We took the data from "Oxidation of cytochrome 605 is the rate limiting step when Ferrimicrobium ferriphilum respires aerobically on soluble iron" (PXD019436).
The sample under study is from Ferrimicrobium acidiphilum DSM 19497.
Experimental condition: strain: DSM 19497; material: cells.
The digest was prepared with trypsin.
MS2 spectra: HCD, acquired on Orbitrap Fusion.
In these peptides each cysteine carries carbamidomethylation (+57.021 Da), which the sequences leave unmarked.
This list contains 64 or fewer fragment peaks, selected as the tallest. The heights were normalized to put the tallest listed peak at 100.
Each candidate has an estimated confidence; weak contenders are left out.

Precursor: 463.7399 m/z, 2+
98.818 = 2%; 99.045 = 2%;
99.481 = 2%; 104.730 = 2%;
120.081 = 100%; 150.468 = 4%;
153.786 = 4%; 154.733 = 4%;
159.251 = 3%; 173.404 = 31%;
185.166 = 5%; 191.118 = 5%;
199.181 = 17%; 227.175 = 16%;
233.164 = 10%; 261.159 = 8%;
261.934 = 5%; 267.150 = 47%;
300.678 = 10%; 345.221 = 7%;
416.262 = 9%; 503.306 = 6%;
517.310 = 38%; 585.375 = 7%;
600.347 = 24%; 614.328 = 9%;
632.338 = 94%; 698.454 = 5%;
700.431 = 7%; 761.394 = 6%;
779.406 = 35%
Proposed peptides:
#1 FFDTAGLR 0.99
Modifications: none; Elemental formula: C43H63N11O12; Error: -0.6 ppm; Matched intensity: 66%; Bond coverage: 5 of 7; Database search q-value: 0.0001; From protein: GTPase Der (der, A0A0D8FRW3); Organism: Ferrimicrobium acidiphilum
Assigned peaks:
120.081 → imm(F)
267.150 → a2
345.221 → y3
416.262 → y4
517.310 → y5
614.328 → y6-H2O
632.338 → y6
761.394 → y7-H2O
779.406 → y7